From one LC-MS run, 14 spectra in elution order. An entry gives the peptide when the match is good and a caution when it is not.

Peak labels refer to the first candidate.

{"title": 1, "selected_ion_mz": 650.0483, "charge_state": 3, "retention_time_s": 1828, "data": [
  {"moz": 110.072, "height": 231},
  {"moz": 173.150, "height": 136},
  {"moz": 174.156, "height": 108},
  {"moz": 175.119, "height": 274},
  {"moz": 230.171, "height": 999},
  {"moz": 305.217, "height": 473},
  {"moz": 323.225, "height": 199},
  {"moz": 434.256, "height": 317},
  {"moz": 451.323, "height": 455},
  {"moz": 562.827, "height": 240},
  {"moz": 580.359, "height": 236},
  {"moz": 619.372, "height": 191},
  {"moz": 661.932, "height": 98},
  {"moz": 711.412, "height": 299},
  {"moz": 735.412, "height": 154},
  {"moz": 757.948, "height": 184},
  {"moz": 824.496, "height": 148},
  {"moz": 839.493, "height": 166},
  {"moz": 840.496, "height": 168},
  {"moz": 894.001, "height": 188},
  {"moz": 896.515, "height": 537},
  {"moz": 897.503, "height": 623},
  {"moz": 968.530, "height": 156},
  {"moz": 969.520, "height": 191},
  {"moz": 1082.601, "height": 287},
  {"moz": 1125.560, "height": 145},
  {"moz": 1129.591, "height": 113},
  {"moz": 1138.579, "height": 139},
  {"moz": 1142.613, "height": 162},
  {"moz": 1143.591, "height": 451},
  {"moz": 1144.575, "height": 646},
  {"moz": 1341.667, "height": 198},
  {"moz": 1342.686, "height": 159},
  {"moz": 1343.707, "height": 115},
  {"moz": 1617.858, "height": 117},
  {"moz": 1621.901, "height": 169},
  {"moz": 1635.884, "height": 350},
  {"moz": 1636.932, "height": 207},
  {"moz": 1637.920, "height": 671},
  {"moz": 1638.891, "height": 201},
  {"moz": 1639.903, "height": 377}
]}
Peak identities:
- y(1)+ +K(+304.21), 451.323
- y(2)+ +E, 580.359
- y(3)+ +M, 711.412
- y(4)+ +L, 824.496
- y(6)+ +EE, 1082.601
- y(7)++ +K(+304.21), 757.948
- b(1)+ +(+304.21)-E, 434.256
- b(4)++ +K(+304.21)EE, 562.827
- b(5)++ +L, 619.372
- tag ion, 305.217
Assignment: (+304.21)-EK(+304.21)EELMEK(+304.21), probability 85%

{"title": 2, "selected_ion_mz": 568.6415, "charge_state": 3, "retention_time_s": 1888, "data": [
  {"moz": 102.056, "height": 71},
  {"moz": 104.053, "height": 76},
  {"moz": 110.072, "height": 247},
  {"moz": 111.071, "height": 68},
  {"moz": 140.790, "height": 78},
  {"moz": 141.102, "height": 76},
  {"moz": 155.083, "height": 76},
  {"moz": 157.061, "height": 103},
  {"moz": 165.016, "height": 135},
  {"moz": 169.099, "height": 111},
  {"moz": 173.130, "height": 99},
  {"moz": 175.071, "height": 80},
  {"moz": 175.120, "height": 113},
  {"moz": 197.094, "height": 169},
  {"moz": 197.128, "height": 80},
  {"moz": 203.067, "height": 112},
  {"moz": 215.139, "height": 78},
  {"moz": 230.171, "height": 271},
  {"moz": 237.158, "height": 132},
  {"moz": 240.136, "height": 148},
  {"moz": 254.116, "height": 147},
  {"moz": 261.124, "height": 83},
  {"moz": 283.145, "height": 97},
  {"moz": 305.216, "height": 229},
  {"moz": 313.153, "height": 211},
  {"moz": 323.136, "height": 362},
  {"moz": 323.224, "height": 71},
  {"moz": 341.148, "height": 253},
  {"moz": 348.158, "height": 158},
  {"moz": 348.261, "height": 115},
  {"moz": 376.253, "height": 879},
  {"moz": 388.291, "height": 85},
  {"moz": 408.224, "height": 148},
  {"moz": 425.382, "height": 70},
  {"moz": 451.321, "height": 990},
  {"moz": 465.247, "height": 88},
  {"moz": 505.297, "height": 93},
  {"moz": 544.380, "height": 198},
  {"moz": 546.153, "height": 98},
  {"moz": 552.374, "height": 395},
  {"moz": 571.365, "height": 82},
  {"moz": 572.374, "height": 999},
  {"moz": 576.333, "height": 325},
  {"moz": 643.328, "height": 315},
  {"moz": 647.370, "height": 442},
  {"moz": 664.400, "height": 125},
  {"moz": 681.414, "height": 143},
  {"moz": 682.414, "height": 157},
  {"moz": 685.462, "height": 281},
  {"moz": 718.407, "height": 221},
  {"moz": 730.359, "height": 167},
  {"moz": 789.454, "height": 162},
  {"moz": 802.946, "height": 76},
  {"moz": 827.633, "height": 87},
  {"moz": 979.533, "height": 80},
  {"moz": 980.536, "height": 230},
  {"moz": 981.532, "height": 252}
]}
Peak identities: none made
Assignment: unassigned

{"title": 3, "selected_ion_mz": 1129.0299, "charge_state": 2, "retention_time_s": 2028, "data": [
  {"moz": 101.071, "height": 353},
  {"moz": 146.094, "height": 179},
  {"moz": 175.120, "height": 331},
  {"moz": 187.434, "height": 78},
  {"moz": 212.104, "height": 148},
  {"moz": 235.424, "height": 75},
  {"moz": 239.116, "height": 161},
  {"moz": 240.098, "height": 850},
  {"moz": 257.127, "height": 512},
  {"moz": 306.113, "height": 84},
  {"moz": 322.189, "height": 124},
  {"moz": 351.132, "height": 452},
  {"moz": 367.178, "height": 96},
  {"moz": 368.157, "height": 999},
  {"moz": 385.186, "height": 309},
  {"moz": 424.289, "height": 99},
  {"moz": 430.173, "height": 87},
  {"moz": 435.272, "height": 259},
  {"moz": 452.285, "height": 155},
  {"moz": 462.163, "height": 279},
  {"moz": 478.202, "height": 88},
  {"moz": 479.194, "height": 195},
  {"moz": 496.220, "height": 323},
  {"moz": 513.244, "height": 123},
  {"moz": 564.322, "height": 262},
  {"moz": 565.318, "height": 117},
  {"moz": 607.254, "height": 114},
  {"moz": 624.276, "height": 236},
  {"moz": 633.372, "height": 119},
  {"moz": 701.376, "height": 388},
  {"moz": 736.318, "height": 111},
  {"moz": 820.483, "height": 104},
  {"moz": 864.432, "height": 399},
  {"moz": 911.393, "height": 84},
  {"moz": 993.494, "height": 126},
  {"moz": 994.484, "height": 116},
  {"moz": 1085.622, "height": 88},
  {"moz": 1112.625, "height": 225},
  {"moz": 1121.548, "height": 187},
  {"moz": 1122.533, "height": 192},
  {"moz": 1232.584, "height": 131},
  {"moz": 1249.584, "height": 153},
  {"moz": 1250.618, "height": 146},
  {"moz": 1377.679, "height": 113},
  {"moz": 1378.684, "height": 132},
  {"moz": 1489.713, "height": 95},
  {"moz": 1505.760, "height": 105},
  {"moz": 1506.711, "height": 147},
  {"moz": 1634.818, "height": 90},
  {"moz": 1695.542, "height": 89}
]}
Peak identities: none made
Assignment: no peptide assigned

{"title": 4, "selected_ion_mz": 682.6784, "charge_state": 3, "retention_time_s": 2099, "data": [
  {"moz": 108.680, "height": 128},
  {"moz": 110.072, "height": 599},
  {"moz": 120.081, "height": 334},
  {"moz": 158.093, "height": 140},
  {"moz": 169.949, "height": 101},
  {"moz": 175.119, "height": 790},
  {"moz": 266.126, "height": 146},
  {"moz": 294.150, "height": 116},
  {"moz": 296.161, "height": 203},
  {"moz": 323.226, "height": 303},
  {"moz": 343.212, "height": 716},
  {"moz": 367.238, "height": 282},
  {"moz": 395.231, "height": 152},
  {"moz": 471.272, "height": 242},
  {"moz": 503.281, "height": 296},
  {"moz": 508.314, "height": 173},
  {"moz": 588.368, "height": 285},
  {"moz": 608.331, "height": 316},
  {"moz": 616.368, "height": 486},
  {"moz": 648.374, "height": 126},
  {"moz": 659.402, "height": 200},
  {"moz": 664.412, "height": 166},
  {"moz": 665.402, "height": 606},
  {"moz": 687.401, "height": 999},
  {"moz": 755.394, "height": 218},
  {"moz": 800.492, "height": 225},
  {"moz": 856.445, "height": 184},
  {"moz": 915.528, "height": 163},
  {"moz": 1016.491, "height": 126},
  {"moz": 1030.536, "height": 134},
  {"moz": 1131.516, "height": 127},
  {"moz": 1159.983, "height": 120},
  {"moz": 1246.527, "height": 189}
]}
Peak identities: none made
Assignment: unidentified

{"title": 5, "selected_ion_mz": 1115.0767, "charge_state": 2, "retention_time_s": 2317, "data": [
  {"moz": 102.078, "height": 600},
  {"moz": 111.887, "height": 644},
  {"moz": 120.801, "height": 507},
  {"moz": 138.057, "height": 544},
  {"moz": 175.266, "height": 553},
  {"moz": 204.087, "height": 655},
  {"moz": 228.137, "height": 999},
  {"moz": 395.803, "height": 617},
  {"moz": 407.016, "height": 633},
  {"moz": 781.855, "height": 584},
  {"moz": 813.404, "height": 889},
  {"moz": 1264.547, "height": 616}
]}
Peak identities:
- y(10)+, 1264.547
Assignment: (+304.21)-NNK(+304.21)C(+57.02)HVTSDFENR, probability 60%

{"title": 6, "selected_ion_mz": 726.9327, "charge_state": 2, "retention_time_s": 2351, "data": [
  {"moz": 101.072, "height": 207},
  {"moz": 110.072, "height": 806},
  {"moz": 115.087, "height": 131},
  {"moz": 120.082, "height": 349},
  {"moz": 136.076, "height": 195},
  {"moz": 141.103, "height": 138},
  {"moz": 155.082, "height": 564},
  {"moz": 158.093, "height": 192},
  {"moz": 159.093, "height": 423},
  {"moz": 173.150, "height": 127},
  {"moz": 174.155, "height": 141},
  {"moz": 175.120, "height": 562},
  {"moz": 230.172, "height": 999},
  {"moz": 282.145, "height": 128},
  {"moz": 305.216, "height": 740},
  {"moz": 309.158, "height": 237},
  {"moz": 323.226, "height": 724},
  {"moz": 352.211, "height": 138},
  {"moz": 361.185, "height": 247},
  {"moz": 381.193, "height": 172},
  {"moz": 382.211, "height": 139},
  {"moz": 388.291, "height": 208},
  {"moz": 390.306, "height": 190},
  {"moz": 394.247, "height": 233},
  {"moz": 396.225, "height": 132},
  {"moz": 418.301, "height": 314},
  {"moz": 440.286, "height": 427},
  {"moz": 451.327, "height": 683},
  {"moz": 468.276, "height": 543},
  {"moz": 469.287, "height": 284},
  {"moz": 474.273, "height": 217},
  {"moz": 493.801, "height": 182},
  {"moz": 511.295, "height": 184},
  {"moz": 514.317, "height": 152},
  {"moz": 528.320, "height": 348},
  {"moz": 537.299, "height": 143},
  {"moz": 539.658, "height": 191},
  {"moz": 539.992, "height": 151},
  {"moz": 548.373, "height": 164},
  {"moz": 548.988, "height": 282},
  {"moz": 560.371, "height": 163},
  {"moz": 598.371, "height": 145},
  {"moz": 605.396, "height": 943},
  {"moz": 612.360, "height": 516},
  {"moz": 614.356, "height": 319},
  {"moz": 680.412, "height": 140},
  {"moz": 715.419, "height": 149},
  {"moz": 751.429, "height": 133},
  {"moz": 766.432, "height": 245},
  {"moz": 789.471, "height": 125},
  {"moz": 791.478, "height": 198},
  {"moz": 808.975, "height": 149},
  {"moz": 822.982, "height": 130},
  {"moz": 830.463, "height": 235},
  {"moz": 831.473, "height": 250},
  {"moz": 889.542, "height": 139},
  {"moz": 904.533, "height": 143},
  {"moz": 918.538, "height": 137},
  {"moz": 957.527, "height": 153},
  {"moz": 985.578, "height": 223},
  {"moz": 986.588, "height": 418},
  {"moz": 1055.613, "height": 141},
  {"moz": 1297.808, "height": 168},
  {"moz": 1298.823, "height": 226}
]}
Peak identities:
- y(1)+ +K(+304.21), 451.327
- y(3)+ +PG, 605.396
- y(4)+ +W, 791.478
- y(6)+ +PP, 985.578
- b(1)+ +(+304.21)-Y, 468.276
- b(4)-H2O+, 830.463
- a(1)+, 440.286
- int PPW, 381.193
- Imm-Y, 136.076
- Imm-W, 159.093
- tag ion, 305.216
- b(4)-H2O+ isotope, 831.473
Assignment: (+304.21)-YPPWPGK(+304.21), probability 40%

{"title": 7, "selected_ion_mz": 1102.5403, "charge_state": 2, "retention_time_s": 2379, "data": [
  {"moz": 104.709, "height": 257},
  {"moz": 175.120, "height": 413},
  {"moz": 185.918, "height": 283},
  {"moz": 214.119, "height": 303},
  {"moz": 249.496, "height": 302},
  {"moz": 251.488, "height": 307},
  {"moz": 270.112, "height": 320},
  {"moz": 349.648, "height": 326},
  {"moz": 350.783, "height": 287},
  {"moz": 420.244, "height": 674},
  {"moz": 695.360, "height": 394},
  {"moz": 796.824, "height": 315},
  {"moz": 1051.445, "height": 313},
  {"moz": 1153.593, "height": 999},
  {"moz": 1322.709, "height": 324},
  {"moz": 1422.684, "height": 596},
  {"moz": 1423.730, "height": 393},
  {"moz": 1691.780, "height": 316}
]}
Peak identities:
- y(1)+ +R, 175.120
- y(10)+, 1153.593
- y(13)+ +PGD, 1422.684
- b(1)+ +(+304.21)-D, 420.244
- b(4)+ +SST, 695.360
- int PGD, 270.112
Assignment: (+304.21)-DSSTSPGDYVLSVSENSR, probability 90%

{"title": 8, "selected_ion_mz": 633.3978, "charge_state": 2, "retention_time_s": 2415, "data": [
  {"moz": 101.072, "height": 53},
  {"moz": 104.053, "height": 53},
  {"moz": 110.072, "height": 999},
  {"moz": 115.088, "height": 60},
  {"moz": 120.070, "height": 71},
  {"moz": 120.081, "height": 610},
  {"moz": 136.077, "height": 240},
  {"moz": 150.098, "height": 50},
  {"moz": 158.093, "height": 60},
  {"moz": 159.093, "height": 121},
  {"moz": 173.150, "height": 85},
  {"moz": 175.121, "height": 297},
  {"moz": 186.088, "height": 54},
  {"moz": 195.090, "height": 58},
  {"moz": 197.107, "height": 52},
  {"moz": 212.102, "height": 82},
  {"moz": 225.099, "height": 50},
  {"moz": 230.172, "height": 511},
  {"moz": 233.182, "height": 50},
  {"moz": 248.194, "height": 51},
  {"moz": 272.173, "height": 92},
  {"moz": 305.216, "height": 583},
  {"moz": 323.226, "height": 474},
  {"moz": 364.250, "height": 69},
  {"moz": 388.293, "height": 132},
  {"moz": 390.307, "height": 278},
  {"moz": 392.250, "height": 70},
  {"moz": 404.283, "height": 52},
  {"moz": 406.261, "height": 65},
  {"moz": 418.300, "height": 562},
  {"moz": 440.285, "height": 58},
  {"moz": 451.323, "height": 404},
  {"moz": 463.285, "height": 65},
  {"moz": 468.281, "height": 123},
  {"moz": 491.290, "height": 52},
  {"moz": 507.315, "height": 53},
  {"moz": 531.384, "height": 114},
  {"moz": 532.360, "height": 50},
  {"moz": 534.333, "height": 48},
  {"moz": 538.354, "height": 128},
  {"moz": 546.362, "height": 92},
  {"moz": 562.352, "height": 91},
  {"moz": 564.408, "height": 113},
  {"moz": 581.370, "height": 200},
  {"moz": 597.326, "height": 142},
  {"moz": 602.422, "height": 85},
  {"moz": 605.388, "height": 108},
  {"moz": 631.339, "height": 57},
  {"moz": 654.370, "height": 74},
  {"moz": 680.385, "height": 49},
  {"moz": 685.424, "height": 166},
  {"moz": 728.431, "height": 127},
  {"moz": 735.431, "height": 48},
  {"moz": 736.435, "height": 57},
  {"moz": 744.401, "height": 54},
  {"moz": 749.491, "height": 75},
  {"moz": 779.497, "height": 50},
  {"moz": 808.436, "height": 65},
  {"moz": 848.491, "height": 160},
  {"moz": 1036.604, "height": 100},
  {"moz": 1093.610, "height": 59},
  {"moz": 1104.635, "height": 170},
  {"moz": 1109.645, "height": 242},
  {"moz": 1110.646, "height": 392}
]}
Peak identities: none made
Assignment: no peptide assigned

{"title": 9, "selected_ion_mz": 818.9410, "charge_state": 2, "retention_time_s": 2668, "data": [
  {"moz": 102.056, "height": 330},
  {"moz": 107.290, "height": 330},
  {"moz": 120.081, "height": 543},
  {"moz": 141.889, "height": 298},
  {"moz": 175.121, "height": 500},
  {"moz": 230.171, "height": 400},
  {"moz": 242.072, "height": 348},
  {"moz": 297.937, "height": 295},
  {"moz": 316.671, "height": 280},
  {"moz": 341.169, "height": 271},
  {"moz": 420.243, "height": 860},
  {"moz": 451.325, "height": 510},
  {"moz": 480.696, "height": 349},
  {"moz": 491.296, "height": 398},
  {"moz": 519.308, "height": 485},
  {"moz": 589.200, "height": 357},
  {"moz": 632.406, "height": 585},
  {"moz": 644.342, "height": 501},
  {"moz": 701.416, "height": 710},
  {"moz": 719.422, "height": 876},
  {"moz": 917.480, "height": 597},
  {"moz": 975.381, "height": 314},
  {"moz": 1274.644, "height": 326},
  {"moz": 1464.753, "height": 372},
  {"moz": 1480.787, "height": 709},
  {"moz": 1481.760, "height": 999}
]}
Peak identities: none made
Assignment: unidentified

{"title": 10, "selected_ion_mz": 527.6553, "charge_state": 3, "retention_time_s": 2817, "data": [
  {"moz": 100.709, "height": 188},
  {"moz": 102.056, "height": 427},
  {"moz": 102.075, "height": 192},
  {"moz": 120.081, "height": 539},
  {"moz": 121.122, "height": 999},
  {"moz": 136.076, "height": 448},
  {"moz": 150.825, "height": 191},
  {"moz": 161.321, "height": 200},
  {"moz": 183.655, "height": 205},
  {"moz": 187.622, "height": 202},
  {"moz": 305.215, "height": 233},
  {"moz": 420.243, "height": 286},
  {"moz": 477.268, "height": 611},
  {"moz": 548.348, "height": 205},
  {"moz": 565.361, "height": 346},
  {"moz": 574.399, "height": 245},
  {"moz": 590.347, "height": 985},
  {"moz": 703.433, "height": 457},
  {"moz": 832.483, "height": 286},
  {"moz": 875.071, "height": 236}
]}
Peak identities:
- y(2)+ +NK(+304.21), 565.361
- b(2)+ +(+304.21)-GD, 477.268
- b(3)+ +I, 590.347
- b(4)+ +L, 703.433
- b(5)+ +E, 832.483
- Imm-E, 102.056
- tag ion, 305.215
Assignment: (+304.21)-GDILEALNK(+304.21), probability 75%

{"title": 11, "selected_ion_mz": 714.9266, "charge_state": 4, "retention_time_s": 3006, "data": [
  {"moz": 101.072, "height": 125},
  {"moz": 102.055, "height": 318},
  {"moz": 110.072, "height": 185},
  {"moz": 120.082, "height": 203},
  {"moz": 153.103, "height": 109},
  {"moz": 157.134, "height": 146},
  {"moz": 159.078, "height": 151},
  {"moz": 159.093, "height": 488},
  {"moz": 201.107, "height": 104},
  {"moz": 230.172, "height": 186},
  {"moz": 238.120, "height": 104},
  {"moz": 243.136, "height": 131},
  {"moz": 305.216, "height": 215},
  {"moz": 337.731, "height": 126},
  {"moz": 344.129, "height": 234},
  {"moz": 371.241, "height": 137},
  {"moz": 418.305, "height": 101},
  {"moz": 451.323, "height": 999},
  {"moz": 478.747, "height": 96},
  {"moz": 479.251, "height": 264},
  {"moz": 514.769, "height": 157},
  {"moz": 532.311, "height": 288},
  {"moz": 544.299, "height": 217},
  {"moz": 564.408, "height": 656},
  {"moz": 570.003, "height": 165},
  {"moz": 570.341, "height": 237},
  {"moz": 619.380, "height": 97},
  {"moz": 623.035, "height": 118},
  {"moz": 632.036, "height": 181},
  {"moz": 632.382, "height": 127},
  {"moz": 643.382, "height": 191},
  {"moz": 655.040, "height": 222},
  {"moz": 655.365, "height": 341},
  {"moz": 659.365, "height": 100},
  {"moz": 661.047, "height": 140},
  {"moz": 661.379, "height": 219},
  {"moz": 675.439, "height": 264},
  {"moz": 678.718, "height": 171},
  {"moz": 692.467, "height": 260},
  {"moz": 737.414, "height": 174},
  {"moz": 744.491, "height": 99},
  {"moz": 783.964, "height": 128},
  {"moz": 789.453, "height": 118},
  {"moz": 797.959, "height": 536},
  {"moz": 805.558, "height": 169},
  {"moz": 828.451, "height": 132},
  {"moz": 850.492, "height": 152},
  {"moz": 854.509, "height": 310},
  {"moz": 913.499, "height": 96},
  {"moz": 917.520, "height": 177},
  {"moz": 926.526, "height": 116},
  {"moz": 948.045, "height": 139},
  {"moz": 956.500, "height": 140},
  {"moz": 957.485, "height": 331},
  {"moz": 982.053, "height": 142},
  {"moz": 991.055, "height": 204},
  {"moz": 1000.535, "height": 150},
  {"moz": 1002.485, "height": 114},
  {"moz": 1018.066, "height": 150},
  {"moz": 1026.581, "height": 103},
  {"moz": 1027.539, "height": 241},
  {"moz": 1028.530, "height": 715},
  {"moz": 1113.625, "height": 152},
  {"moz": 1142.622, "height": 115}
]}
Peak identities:
- y(1)+ +K(+304.21), 451.323
- y(2)+ +L, 564.408
- y(3)+ +Q, 692.467
- y(4)+ +L, 805.558
- b(9)++, 797.959
- b(9)+++, 532.311
- b(10)++ +L, 854.509
- b(10)+++, 570.003
- b(11)+++ +W, 632.036
- b(12)++ +S, 991.055
- b(12)+++, 661.047
- b(13)++ +A, 1026.581
- y(3)-NH3+, 675.439
- b(6)-H2O++, 632.382
- b(9)-NH3++, 789.453
- b(12)-H2O++, 982.053
- b(13)-NH3++, 1018.066
- Imm-Q, 101.072
- Imm-E, 102.055
- Imm-W, 159.093
- tag ion, 305.216
- b(10)+++ isotope, 570.341
- b(12)+++ isotope, 661.379
Assignment: (+304.21)-K(+304.21)SGDREALELWSALQLK(+304.21), probability 95%

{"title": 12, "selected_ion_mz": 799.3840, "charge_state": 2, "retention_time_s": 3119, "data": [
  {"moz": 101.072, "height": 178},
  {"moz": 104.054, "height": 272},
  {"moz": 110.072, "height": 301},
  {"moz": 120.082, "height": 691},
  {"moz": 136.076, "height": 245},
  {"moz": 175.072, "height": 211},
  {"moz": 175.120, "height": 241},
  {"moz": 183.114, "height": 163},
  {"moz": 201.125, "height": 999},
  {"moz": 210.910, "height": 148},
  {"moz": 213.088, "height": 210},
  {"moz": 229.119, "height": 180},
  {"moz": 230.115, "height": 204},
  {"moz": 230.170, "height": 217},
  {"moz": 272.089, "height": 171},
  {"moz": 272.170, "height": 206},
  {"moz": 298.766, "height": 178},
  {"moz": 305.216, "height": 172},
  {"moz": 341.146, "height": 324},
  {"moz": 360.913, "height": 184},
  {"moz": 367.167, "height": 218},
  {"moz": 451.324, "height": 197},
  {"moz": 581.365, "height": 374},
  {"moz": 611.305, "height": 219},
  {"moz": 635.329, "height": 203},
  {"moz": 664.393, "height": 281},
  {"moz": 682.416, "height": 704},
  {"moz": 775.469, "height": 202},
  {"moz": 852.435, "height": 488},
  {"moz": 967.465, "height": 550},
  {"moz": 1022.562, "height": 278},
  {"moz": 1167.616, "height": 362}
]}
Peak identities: none made
Assignment: unidentified

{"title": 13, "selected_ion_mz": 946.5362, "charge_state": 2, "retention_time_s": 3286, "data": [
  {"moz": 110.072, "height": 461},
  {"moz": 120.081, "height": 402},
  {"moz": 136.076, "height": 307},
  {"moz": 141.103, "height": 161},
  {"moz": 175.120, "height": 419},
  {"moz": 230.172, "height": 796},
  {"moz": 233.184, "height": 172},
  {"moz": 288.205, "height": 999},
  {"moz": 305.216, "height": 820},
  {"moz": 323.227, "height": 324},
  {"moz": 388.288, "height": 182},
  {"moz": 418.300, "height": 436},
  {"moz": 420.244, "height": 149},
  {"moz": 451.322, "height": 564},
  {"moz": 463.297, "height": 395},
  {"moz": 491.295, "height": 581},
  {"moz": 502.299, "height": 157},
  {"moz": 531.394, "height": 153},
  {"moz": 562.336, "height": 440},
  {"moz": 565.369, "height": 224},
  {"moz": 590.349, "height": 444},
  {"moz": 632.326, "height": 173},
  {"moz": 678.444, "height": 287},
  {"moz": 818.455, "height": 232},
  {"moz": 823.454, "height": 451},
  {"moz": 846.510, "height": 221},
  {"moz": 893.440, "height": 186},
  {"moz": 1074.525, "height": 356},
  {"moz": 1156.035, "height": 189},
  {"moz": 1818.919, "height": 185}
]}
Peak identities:
- y(1)+ +K(+304.21), 451.322
- y(2)+ +N, 565.369
- y(3)+ +I, 678.444
- b(1)+ +(+304.21)-W, 491.295
- b(2)+ +A, 562.336
- b(4)+ +FN, 823.454
- a(1)+, 463.297
- Imm-F, 120.081
- Imm-Y, 136.076
- tag ion, 305.216
Assignment: (+304.21)-WAFNLYDINK(+304.21), probability 60%; (+304.21)-WAFNLYDLNK(+304.21), probability 30%

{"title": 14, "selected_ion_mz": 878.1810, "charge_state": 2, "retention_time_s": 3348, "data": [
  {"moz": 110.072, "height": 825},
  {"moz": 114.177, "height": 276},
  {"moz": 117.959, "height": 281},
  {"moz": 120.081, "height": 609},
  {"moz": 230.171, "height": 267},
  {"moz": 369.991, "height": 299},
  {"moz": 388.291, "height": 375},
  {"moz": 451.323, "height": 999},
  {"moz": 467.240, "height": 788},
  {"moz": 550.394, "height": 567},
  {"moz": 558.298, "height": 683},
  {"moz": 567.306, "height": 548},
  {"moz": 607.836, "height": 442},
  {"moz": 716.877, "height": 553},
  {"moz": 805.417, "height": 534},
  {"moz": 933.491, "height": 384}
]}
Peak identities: none made
Assignment: unknown

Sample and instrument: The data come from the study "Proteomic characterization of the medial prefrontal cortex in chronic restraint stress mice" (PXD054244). The analysed material came from Mus musculus. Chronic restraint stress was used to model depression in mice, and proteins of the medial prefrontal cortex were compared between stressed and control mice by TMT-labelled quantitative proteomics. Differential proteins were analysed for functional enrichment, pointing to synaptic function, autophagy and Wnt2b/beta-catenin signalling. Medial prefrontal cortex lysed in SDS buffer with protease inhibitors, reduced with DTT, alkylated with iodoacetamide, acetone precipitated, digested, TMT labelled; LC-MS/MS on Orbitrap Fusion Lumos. The sample: material: medial prefrontal cortex. The proteins had been digested by trypsin. The data come from Orbitrap Fusion Lumos.